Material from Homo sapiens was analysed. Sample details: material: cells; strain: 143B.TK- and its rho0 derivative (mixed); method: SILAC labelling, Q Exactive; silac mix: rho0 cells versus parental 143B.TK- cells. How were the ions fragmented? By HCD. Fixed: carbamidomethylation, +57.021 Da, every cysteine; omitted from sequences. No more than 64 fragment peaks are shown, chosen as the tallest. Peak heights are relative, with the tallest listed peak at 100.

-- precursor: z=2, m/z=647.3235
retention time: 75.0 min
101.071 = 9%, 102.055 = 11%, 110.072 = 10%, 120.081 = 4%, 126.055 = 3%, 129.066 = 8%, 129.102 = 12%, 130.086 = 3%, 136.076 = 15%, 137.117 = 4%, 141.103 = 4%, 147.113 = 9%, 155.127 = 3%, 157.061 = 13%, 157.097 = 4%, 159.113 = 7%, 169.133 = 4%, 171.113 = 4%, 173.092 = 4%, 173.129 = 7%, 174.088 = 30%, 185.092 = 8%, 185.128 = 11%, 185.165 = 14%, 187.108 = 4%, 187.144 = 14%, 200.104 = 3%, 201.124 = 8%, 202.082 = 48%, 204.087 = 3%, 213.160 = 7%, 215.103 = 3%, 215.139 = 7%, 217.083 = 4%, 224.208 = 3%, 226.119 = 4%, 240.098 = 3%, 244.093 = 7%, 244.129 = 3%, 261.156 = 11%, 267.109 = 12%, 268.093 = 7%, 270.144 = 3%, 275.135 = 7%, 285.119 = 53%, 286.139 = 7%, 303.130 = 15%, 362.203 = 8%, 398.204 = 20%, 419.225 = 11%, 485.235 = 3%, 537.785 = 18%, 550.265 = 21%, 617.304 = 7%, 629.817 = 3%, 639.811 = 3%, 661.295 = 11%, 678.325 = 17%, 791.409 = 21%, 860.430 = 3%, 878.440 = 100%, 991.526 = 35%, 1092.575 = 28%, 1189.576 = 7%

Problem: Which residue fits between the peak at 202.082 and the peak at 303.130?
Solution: A difference of 101.048 is observed; it matches threonine (T), residue mass 101.048.

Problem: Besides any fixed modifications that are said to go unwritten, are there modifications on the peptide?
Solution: No modifications to list.

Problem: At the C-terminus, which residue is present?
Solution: K, lysine.

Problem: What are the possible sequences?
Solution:
#1 NSTISLQMGTNK | very likely, 90%

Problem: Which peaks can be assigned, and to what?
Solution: 101.07: imm Q, 129.10: y1-H2O, 130.09: y1-NH3, 147.11: y1, 173.13: int. IS-CO, 174.09: a2, 187.14: int. TI-CO, 201.12: int. IS, 202.08: b2, 215.14: int. TI, 244.13: y2-NH3, 261.16: y2, 275.14: a3, 285.12: b3-H2O, 303.13: b3, 362.20: y3, 398.20: b4-H2O, 419.23: y4, 485.24: b5-H2O, 537.79: y10-H2O^2+, 550.27: y5, 661.30: y6-NH3, 678.33: y6, 791.41: y7, 860.43: y8-H2O, 878.44: y8, 991.53: y9, 1092.58: y10

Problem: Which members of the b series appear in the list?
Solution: b2 and b3.

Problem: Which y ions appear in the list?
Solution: y1, y2, y3, y4, y5, y6, y7, y8, y9 and y10.

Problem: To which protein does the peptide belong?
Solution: Calponin-3 (CNN3, Q15417), residues 240 to 251.